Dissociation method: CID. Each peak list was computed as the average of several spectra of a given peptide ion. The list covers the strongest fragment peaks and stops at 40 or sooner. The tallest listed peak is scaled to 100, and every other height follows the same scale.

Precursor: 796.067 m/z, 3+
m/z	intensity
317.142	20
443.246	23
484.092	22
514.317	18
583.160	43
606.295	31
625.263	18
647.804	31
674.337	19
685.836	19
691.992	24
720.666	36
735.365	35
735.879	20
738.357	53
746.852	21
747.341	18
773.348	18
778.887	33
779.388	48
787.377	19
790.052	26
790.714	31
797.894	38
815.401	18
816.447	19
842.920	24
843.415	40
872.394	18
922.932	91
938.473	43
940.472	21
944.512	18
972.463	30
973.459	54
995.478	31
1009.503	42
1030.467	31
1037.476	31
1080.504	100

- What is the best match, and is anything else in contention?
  {"LLSEVC[Carbamidomethyl]QSVVQLGTMHSEVNR": "99%"}

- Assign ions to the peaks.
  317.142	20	none
443.246	23	b4
484.092	22	none
514.317	18	none
583.160	43	none
606.295	31	none
625.263	18	none
647.804	31	none
674.337	19	none
685.836	19	y12^2
691.992	24	none
720.666	36	y19^3
735.365	35	y13^2
735.879	20	y13^2+i
738.357	53	none
746.852	21	none
747.341	18	none
773.348	18	none
778.887	33	y14^2
779.388	48	y14^2+i
787.377	19	none
790.052	26	precursor-18^3
790.714	31	none
797.894	38	none
815.401	18	none
816.447	19	none
842.920	24	y15^2
843.415	40	y15^2+i
872.394	18	y7
922.932	91	y16^2
938.473	43	none
940.472	21	none
944.512	18	none
972.463	30	y17^2
973.459	54	none
995.478	31	none
1009.503	42	none
1030.467	31	y9
1037.476	31	none
1080.504	100	y19^2